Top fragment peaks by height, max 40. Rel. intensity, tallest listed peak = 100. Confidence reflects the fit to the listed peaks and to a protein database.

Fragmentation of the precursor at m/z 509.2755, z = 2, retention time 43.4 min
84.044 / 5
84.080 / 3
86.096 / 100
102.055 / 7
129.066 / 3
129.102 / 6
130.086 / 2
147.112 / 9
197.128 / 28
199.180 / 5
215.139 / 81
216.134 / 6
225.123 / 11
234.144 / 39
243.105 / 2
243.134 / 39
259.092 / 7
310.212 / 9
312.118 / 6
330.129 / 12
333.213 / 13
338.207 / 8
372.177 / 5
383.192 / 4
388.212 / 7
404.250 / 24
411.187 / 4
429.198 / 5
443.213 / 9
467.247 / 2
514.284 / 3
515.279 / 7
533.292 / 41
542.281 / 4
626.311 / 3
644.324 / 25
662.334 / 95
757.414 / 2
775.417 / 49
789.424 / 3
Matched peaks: 147.112 (y1); 234.144 (y2); 333.213 (y3); 404.250 (y4); 533.292 (y5); 662.334 (y6); 775.417 (y7); 388.212 (y7^2); 243.134 (b2); 129.102 (y1-18); 130.086 (y1-17); 216.134 (y2-18); 515.279 (y5-18); 644.324 (y6-18); 757.414 (y7-18); 225.123 (b2-18); 338.207 (b3-18); 467.247 (b4-18); 102.055 (a1); 215.139 (a2); 259.092 (int. EE); 312.118 (int. EEA-18); 330.129 (int. EEA); 372.177 (int. IEE); 429.198 (int. EEAV); 443.213 (int. IEEA); 84.044 (imm E-18); 84.080 (imm K-17); 86.096 (imm L/I)
Top candidate: ELIEEAVSK (0.99)
Formula: C44H76N10O17
Explained intensity: 90%
Bond coverage: 7 of 8
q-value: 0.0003
Measured neutral mass: 1016.536 Da

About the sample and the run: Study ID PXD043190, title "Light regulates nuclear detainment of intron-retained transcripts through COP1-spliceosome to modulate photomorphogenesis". organism=Arabidopsis thaliana. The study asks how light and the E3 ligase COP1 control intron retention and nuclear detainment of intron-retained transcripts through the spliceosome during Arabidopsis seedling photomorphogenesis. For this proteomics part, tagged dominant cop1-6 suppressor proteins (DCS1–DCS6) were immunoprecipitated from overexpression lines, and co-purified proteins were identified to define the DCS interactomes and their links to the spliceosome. Recorded for this sample: genotype: DCS2 overexpression (YFP tag); treatment: immunoprecipitation bait DCS2 (YFP tag). Proteins were subjected to digestion with trypsin. How were the spectra acquired? On Orbitrap Fusion, using HCD.